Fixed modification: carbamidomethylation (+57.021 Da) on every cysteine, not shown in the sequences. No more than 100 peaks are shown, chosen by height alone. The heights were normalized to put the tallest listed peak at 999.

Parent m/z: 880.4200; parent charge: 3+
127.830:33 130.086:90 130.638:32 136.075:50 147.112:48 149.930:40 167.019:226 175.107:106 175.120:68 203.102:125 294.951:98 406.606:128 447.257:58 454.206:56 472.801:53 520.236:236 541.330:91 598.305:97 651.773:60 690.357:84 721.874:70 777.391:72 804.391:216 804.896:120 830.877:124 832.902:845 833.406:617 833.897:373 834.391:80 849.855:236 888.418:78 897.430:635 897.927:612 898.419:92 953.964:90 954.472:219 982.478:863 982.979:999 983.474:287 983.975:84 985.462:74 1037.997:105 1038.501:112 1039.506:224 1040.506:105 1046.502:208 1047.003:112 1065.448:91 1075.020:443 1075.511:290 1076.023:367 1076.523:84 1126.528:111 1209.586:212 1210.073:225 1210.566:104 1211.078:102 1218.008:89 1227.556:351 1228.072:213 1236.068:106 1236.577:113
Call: KTTCGQGLEGPWERPPPLDESER [99%]
Modifications: only the fixed ones
Formula: C112H175N33O39S
Calculated monoisotopic mass: 2638.2446 Da
Precursor error: -2.4 ppm
Share of listed intensity explained: 60%
Cleavages seen: 11 of 22
Observed mass: 2638.238 Da
Fragment assignments:
internal-TT-CO	175.11
y(1)	175.12
internal-TT	203.10
y(4)	520.24
y(10) 2+	598.31
y(13) 2+	804.39
y(13) 2+ iso1	804.90
y(14) 2+	832.90
y(14) 2+ iso1	833.41
y(15)-H2O 2+	888.42
y(15) 2+	897.43
y(15) 2+ iso1	897.93
y(16) 2+	953.96
y(17) 2+	982.48
y(17) 2+ iso1	982.98
y(17) 2+ iso2	983.47
y(17) 2+ iso3	983.98
y(18)-NH3 2+	1038.00
y(18)-NH3 2+ iso1	1038.50
y(9)	1039.51
y(9) iso1	1040.51
y(18) 2+	1046.50
y(18) 2+ iso1	1047.00
y(19) 2+	1075.02

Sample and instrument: Taxonomy: Homo sapiens. The fragmentation method was HCD.